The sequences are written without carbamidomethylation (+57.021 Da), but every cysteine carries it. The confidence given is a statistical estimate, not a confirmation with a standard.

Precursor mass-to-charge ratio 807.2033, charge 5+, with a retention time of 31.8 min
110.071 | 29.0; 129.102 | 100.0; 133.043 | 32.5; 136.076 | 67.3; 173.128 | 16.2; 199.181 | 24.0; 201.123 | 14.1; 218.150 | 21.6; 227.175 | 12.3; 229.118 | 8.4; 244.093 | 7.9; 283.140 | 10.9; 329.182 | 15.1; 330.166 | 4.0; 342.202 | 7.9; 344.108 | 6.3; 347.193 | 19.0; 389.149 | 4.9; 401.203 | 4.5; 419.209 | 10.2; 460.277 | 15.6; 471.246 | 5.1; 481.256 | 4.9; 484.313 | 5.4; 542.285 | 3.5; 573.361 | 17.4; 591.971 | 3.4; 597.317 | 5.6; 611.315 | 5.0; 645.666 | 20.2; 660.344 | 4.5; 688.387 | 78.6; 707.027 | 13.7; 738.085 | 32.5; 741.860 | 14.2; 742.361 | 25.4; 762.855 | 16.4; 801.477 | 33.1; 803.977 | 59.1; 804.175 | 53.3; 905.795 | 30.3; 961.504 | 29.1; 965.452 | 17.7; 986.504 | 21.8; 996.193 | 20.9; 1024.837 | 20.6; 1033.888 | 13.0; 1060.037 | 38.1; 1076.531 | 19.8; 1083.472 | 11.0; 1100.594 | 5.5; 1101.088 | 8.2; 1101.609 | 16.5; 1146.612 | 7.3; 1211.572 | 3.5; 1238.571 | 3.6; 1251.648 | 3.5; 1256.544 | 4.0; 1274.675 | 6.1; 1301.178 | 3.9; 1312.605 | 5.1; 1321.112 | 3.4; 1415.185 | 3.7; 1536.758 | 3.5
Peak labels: y(2) at 218.150, y(3) at 347.193, y(4) at 460.277, y(5) at 573.361, y(6) at 688.387, y(7) at 801.477, y(8) at 961.504, y(8)^2 at 481.256, y(9) at 1076.531, b(2) at 227.175, b(4) at 484.313, b(9) at 1146.612, b(10) at 1274.675, y(1)-18 at 129.102, y(2)-17 at 201.123, y(3)-18 at 329.182, y(3)-17 at 330.166, a(2) at 199.181, internal IDL at 342.202, internal DCI at 389.149, internal DLIE at 471.246, imm H at 110.071, imm C(cam) at 133.043, imm Y at 136.076
Possible sequences:
  ILKEEQELYQKEGLGVNEVHYVDNQDCIDLIEAK - 90%
PTMs: only the fixed ones | Formula: C176H279N45O61S | Theoretical neutral mass: 4030.9834 Da | Error: -0.8 ppm | Share of listed intensity explained: 51% | Protein: Unconventional myosin-VI (MYO6, Q9UM54) | Position in protein: 488-521 | Organism: Homo sapiens | Stretches of unproven order: K3-E4, E5-Y9, K11-Q25, A33-K34

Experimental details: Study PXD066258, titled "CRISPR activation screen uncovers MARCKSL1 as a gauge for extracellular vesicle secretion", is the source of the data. Material from Homo sapiens was analysed. Enzymatic digestion was performed using trypsin. The data were collected using HCD fragmentation.